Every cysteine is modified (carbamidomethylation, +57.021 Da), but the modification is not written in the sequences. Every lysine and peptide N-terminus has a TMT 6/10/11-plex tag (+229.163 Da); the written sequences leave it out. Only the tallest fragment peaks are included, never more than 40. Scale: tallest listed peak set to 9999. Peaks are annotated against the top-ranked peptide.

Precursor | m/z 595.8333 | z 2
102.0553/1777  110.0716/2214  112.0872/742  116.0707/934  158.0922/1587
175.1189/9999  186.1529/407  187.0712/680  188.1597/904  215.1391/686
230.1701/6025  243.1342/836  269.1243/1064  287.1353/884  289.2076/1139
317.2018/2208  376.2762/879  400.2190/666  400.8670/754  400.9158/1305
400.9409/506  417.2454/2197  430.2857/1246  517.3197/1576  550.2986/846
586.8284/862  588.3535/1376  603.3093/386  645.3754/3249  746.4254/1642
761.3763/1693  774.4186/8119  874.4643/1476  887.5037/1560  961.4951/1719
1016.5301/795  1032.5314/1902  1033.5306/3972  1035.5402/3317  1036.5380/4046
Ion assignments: 175.1189: y1 | 774.4186: b6 | 230.1701: intact tag | 645.3754: b5 | 317.2018: b1 | 417.2454: y3 | 102.0553: E immonium | 761.3763: y7 | 746.4254: a6 | 158.0922: y1-NH3 | 517.3197: b3 | 887.5037: b7 | 874.4643: y8 | 588.3535: b4 | 430.2857: b2 | 289.2076: a1 | 287.1353: y2-NH3 | 586.8284: p-H2O^2 | 243.1342: int EI | 112.0872: R-NH3 immonium | 215.1391: int EI-CO | 187.0712: int GE | 400.2190: y3-NH3 | 603.3093: y5
Best candidate: SLSAGEIER
Probability correct: 0.99
Elemental formula: C47[13C]4H88N13[15N]O18 | Monoisotopic mass: 1189.6506 Da | Error: +1.3 ppm | Bonds covered: 8 of 8 | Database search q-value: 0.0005 | Organism: Rattus norvegicus | Residues the ladder does not order: none

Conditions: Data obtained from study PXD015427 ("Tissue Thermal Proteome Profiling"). Sample species: Rattus norvegicus. Heated tissue or blood lysates processed with modified SP3, trypsin digestion, TMT10 labelling; shotgun LC-MS/MS on Q Exactive and Orbitrap Fusion Lumos. The peptides come from proteins digested with trypsin. Fragment ions were generated by HCD.